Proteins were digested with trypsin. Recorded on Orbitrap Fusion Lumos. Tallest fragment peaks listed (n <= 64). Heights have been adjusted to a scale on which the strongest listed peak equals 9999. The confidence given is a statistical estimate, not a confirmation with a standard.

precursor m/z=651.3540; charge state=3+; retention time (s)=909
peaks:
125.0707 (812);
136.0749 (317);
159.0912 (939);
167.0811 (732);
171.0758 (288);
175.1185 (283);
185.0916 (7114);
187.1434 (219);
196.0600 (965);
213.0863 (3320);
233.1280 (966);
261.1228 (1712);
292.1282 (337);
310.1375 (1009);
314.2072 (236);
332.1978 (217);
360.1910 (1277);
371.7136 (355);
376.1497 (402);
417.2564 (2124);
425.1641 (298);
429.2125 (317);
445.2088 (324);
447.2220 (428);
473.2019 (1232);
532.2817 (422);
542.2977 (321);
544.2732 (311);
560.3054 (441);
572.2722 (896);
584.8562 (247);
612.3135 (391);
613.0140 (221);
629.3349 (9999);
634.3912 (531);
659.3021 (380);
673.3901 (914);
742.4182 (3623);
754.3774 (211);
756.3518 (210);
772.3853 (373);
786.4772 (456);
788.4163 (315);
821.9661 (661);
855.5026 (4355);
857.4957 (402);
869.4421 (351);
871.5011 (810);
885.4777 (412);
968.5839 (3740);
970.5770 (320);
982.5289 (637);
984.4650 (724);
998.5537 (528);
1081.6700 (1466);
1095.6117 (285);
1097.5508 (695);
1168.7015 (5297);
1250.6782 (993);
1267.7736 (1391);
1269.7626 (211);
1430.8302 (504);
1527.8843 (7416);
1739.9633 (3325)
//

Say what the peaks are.
175.1185 is y1 +R | 417.2564 is y3 +KN | 532.2817 is y4 +D | 629.3349 is y5 +P | 742.4182 is y6 +L | 371.7136 is y6++ | 855.5026 is y7 +L | 968.5839 is y8 +L | 1081.6700 is y9 +L | 1168.7015 is y10 +S | 584.8562 is y10++ | 1267.7736 is y11 +V | 634.3912 is y11++ | 1430.8302 is y12 +Y | 1527.8843 is y13 +P | 821.9661 is y14++ +D | 1739.9633 is y15 +P | 613.0140 is y16+++ +P | 213.0863 is b2 +DP | 310.1375 is b3 +P | 425.1641 is b4 +D | 984.4650 is b9 | 1097.5508 is b10 +L | 612.3135 is y5-NH3 | 292.1282 is b3-H2O | 185.0916 is a2 | 233.1280 is int(PY-CO) | 261.1228 is int(PY) | 314.2072 is int(SLL) | 360.1910 is int(PYV) | 376.1497 is int(DPY) | 447.2220 is int(PYVS) | 473.2019 is int(PDPY) | 560.3054 is int(PYVSL) | 572.2722 is int(PDPYV) | 659.3021 is int(PDPYVS) | 673.3901 is int(PYVSLL) | 136.0749 is imm(Y)

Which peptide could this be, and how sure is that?
  DPPDPYVSLLLLPDKNR (99%)